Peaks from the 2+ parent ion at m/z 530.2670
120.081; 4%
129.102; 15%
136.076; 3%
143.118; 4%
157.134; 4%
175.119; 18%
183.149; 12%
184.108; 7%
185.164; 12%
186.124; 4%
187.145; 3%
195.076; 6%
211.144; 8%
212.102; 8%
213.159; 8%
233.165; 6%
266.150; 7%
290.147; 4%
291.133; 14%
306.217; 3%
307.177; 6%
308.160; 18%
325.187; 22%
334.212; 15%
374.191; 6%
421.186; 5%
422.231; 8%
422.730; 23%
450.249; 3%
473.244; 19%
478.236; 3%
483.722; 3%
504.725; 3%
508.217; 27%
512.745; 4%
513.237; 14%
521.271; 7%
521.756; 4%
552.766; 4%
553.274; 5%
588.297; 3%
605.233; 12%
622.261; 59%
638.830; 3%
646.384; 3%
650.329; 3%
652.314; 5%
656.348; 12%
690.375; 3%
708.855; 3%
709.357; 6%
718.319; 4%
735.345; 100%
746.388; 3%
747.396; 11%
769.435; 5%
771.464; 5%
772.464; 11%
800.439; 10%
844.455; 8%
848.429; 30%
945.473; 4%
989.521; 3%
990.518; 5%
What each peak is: y6 735.35, y5 622.26, y7 848.43, y4 508.22, b3 325.19, y8^2 473.24, b3-NH3 308.16, y1 175.12, int. PI-CO 183.15, y5-NH3 605.23, b2 212.10, int. PI 211.14, a2 184.11, b3-H2O 307.18, b2-NH3 195.08, y3 421.19, y6-NH3 718.32, y8 945.47, y2 290.15, precursor-NH3^2 521.76
Suggested sequence: NPILNSMDR
Certainty: near certain, 99%
Lower-ranked matches: none in contention
Modifications: none | Elemental formula: C43H74N14O15S | Mass error: +1.5 ppm | Backbone bonds with an ion: 8 of 8 | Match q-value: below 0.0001 | Source protein: Peptidase M16 domain protein (Amuc_0576, B2UPD6) | Position in protein: 841-849 | Species: Akkermansia muciniphila

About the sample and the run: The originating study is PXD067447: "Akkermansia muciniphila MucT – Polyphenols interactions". The sample material stems from Akkermansia muciniphila ATCC BAA-835. Experimental condition: strain: MucT (ATCC BAA-835); material: cells; medium: basal medium; treatment: vehicle control; time: 12 h. The proteins underwent trypsin digestion. Data were collected with HCD fragmentation on Orbitrap Exploris 480.